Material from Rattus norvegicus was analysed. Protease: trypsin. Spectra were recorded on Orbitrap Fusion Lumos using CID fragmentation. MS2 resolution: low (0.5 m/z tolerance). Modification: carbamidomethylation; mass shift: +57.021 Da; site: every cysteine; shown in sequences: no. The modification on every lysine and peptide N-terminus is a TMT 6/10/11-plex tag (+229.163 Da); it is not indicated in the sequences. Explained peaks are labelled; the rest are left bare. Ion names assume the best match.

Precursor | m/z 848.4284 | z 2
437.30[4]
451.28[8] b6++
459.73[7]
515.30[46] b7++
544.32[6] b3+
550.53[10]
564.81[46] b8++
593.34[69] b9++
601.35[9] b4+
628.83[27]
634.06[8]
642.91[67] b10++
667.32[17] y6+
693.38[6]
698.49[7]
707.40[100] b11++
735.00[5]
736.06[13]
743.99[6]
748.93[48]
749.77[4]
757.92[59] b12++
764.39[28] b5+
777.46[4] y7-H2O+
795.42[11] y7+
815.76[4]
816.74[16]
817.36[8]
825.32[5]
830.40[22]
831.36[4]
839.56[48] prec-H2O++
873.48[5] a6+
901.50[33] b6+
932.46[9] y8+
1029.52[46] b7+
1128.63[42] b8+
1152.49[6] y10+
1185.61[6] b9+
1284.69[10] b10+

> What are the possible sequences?
1. SQVGYHQVGVETY (99%)

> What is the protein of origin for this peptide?
Aspartyl aminopeptidase (Dnpep, A6JW17), residues 114 to 126.

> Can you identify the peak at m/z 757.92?
That's b12++ at m/z 757.92, in other words the first 12 residues (SQVGYHQVGVET), charge 2+.

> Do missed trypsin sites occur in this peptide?
Count: 0.

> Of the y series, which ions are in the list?
y6, y7, y8 and y10.